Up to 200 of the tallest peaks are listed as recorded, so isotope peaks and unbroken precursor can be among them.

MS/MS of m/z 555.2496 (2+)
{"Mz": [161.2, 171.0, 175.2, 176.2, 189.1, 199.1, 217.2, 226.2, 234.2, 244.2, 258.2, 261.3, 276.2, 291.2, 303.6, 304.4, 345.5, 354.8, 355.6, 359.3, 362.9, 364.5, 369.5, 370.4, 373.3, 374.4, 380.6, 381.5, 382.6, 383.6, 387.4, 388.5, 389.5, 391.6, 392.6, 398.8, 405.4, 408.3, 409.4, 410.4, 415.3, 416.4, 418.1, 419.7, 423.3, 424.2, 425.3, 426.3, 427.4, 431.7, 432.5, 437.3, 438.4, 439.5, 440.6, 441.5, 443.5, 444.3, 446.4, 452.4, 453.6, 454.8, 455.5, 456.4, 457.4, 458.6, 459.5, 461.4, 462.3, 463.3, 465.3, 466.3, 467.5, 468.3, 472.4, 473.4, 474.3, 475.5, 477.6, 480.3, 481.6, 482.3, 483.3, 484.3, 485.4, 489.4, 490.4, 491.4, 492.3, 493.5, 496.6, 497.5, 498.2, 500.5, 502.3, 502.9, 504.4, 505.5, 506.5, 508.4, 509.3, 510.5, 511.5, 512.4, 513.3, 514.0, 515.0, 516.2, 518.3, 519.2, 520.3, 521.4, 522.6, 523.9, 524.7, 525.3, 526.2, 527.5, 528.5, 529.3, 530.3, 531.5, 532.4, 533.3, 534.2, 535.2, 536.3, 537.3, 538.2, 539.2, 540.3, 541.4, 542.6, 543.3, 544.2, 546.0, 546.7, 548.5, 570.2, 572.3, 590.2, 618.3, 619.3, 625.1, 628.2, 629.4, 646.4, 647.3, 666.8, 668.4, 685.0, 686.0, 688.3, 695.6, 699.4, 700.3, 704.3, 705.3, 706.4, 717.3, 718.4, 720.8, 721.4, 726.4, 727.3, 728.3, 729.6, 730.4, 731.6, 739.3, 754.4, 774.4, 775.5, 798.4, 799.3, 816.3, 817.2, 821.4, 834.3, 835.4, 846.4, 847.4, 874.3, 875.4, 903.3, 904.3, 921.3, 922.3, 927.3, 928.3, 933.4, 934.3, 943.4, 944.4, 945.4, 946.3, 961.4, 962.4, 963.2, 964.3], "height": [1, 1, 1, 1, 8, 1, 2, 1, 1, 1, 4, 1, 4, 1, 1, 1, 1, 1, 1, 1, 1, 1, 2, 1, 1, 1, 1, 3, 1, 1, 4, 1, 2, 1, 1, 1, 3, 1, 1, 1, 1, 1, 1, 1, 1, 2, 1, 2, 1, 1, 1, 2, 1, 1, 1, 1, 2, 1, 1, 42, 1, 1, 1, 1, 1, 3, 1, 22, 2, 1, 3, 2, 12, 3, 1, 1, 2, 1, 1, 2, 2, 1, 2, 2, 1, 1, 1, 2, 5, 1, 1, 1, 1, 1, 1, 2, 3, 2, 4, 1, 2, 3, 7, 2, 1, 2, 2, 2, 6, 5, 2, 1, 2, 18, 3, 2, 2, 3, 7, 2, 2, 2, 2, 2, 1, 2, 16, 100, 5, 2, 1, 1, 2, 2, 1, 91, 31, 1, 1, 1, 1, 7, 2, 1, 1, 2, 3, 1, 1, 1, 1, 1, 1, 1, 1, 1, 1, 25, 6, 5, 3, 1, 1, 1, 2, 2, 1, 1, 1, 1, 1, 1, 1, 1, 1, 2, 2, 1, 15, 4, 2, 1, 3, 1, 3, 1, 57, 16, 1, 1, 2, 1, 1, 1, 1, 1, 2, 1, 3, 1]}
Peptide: STSESNDIEK
Est. probability: 99%
Modified residues: none | Formula: C43H72N12O22 | Theoretical neutral mass: 1108.4884 Da | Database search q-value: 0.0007 | From protein: LIM zinc-binding domain-containing protein (BEMITA_LOCUS9983, A0A9P0F469)
Peak assignments: 504.4 y4, 618.3 y5, 705.3 y6, 921.3 y8, 461.4 y8^2, 189.1 b2, 492.3 b5, 903.3 y8-18, 452.4 y8-18^2, 834.3 b8 or y7, 546.0 precursor-18^2, 619.3 y5 M+1, 706.4 y6 M+1, 904.3 y8-18 M+1, 922.3 y8 M+1

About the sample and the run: The sample comes from Bemisia tabaci. Enzymatic digestion was performed using trypsin. The spectra were recorded on LTQ Orbitrap Velos. Low-resolution MS/MS; allow 0.5 m/z on fragment masses.